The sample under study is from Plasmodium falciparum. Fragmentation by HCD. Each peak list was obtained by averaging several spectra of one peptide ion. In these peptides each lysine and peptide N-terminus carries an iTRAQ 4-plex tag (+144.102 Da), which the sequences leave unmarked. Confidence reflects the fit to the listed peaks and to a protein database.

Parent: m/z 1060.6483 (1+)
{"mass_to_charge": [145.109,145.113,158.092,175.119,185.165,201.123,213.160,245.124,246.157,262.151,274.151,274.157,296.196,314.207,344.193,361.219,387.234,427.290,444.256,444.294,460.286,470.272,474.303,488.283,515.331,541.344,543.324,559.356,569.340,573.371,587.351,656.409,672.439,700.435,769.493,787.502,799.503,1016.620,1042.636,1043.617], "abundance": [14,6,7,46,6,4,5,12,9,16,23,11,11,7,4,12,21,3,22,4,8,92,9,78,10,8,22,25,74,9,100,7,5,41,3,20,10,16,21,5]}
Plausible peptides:
  ELTVIVSR (prob. 0.99)
Modifications: only the fixed ones
Calculated monoisotopic mass: 1059.6410 Da
Explained intensity: 73%
Bonds covered: 7 of 7
Order taken from the database: none
Marked peaks: cleaved tag 145.109; y(1) 175.119; internal VI-CO 185.165; internal TV 201.123; internal VI 213.160; a(1) 246.157; y(2) 262.151; b(1) 274.151; internal LTV-H2O 296.196; internal LTV 314.207; y(3) 361.219; b(2) 387.234; internal LTVI 427.290; a(3) 460.286; y(4) 474.303; b(3) 488.283; a(4) 559.356; b(4)-H2O 569.340; y(5) 573.371; b(4) 587.351; y(6)-H2O 656.409; a(5) 672.439; b(5) 700.435; y(7)-H2O 769.493; y(7) 787.502; b(6) 799.503; p-H2O 1042.636; p-NH3 1043.617